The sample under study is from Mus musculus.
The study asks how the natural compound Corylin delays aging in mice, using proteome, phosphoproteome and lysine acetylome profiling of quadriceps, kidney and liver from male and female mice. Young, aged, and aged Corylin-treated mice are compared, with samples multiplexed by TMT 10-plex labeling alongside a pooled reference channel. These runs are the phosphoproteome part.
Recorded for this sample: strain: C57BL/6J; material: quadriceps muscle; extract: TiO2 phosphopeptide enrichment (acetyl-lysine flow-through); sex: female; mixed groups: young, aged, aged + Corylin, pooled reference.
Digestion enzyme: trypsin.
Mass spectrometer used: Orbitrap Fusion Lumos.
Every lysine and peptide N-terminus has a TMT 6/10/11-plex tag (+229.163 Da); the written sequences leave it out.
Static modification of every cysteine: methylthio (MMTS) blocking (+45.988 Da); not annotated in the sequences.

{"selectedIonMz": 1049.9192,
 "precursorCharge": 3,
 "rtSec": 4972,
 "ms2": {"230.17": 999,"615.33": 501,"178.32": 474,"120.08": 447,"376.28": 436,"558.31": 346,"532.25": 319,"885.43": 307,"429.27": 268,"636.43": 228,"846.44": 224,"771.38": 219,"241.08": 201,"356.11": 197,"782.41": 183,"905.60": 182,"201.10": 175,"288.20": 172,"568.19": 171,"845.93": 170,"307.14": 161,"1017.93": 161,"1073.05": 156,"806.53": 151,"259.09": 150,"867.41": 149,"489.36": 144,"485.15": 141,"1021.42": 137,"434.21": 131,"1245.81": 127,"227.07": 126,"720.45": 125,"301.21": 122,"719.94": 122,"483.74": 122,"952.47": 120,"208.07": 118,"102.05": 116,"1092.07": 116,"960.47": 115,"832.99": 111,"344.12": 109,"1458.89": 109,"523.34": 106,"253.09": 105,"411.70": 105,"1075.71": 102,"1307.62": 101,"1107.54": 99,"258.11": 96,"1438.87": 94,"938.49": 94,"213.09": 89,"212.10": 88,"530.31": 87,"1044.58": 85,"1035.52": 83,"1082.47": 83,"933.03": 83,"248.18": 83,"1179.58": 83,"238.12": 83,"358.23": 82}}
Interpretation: YNT(ph)FGEALKQPDGIAVVGIFLK
Confidence: moderate, 70%
Close rivals: Y(ph)NTFGEALKQPDGIAVVGIFLK (very weak, 20%)
The fragments leave the site open.
Precursor neutral mass: 3146.736 Da
Fragment ions (best match):
y1	376.28
y2	489.36
y3	636.43
y5	806.53
y6	905.60
y8	1075.71
y10	1245.81
b6	1021.42
b10^2	845.93
y12-H2O^2	720.45
int(GEA)	258.11
Imm-E	102.05
Imm-F	120.08
intact tag	230.17
b10^2 M+1	846.44